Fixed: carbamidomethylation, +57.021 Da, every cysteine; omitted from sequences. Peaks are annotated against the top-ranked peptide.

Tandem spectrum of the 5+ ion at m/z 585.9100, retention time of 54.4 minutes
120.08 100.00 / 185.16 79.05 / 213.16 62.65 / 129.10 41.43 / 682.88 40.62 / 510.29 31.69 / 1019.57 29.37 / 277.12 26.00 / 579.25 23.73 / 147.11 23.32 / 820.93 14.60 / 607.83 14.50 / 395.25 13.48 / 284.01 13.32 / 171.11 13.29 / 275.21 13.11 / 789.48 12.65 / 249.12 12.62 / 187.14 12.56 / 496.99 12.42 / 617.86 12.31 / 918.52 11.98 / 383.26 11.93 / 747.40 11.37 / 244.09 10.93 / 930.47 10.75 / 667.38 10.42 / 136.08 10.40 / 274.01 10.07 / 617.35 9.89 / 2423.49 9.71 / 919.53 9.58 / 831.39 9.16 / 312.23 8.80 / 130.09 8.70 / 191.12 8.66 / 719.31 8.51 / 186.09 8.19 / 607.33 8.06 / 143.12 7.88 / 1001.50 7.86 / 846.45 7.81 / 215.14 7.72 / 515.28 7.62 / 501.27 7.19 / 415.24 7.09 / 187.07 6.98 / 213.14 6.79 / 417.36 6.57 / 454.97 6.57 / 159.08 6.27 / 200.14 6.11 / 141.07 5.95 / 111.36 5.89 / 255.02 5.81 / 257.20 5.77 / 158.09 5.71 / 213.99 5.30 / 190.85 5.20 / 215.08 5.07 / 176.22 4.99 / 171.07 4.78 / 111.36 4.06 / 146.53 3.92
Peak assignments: 120.08 imm. F | 129.10 y1-H2O | 130.09 y1-NH3 | 143.12 int(VA-CO) | 147.11 y1 | 159.08 int(N[Deamidated]A-CO) | 171.11 int(VA) | 185.16 a2 | 187.07 int(N[Deamidated]A) | 187.14 int(TL-CO) | 213.16 b2 | 215.14 int(TL) | 249.12 int(FE-CO) | 257.20 y2-H2O | 275.21 y2 | 277.12 int(FE) | 312.23 b3 | 383.26 b4 | 395.25 y7²⁺ | 510.29 y9²⁺ | 607.83 b12²⁺ | 617.35 y11²⁺ | 617.86 y11²⁺ isotope | 682.88 y12²⁺ | 747.40 y13²⁺ | 789.48 y7 | 820.93 y14²⁺ | 918.52 y8 | 1019.57 y9
First choice: IVVAMAKESVN[Deamidated]AAFEMTLTEGSKLEKK
Confidence: 90%
Lower-ranked matches: IVVAMAKESVNAAFEMTLTEGSKLEKK selected as M+1, 5%
Deamidation and a 13C precursor both add about 1 Da.
Modified residues: deamidation on N11
Chemical formula: C128H217N31O42S2
Theoretical neutral mass: 2924.5239 Da
Cleavages seen: 13 of 26
Protein: Enoyl-CoA hydratase, mitochondrial (ECHS1, P30084)
Position in protein: 235-261
Taxon: Homo sapiens

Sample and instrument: The sample under study is from Homo sapiens. The enzyme used for digestion was trypsin. The peptide ions were fragmented by HCD.